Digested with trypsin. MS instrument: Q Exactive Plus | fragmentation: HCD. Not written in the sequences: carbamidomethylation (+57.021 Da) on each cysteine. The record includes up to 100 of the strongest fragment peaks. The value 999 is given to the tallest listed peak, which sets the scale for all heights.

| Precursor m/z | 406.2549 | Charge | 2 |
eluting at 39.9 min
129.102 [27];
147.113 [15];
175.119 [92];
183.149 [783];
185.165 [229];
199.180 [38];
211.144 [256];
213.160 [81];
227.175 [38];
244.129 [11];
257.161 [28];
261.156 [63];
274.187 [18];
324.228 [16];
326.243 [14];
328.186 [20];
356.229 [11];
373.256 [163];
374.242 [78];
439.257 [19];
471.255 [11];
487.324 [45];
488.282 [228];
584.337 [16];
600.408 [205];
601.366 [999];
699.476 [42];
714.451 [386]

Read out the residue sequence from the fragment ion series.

Precursor m/z 406.2549 at 2+ works out to 810.495 Da neutral mass.

y series, read from the C-terminus, beginning at water plus a proton (19.018):
y1 175.119: +156.101 = R
y2 274.187: +99.068 = V
y3 373.256: +99.069 = V
y4 488.282: +115.026 = D
y5 601.366: +113.084 = L/I
y6 714.451: +113.085 = L/I
Last y ion to MH+: 97.05 = P

b-ion series, N-terminus onward, starting at 1.007 (a proton):
b2 211.144: +210.137 = a mass that would fit L/I + P
b3 324.228: +113.084 = L/I
b4 439.257: +115.029 = D
From the last b ion up to MH+ less water: 354.23 = a stretch of undetermined residues

The peptide PIIDVVR is the match, with a theoretical mass of 810.496 Da. Telling L from I takes more than these masses.

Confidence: 99%
Fragment matches: 601.366 y5; 183.149 a2; 714.451 y6; 211.144 b2; 488.282 y4; 373.256 y3; 175.119 y1; 199.180 internal II-CO; 227.175 internal II; 257.161 y2-NH3; 328.186 internal IDV; 439.257 b4; 274.187 y2; 584.337 y5-NH3; 324.228 b3; 471.255 y4-NH3; 356.229 y3-NH3